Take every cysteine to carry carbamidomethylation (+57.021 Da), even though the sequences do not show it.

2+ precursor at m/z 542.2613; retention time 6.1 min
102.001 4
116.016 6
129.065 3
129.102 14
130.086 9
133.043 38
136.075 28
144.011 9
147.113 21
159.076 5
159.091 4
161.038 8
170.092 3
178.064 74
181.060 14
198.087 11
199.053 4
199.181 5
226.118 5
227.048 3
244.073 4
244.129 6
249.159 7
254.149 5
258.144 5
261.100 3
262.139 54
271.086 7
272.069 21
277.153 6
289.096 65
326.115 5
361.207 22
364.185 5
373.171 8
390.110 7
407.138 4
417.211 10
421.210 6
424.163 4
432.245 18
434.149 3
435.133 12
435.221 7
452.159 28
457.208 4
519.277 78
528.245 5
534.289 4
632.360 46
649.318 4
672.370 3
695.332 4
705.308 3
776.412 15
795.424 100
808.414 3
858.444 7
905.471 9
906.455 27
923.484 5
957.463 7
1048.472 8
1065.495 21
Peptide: CQYISAVDK, 0.99
PTMs: only the fixed ones
Formula: C46H74N12O16S
Calculated monoisotopic mass: 1082.5066 Da
Precursor mass error: +1.3 ppm
Share of listed intensity explained: 70%
Bonds covered: 8 of 8
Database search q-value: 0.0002
Ion assignments:
102.001 4 n/a
116.016 6 n/a
129.065 3 n/a
129.102 14 y(1)-H2O+
130.086 9 y(1)-NH3+
133.043 38 a(1)+
136.075 28 Y immonium
144.011 9 n/a
147.113 21 y(1)+
159.076 5 int(SA)
159.091 4 n/a
161.038 8 n/a
170.092 3 n/a
178.064 74 n/a
181.060 14 n/a
198.087 11 n/a
199.053 4 n/a
199.181 5 n/a
226.118 5 n/a
227.048 3 n/a
244.073 4 n/a
244.129 6 y(2)-H2O+
249.159 7 int(YI-CO)
254.149 5 n/a
258.144 5 int(SAV)
261.100 3 a(2)+
262.139 54 y(2)+
271.086 7 b(2)-H2O+
272.069 21 b(2)-NH3+
277.153 6 int(YI)
289.096 65 b(2)+
326.115 5 n/a
361.207 22 y(3)+
364.185 5 int(YIS)
373.171 8 int(SAVD)
390.110 7 n/a
407.138 4 n/a
417.211 10 n/a
421.210 6 n/a
424.163 4 a(3)+
432.245 18 y(4)+
434.149 3 b(3)-H2O+
435.133 12 b(3)-NH3+
435.221 7 int(YISA)
452.159 28 b(3)+
457.208 4 n/a
519.277 78 y(5)+
528.245 5 n/a
534.289 4 n/a
632.360 46 y(6)+
649.318 4 n/a
672.370 3 n/a
695.332 4 n/a
705.308 3 b(6)-H2O+
776.412 15 n/a
795.424 100 y(7)+
808.414 3 n/a
858.444 7 n/a
905.471 9 y(8)-H2O+
906.455 27 y(8)-NH3+
923.484 5 y(8)+
957.463 7 n/a
1048.472 8 n/a
1065.495 21 n/a

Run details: Peptides were generated by digestion with trypsin. These spectra were measured on Orbitrap Fusion Lumos.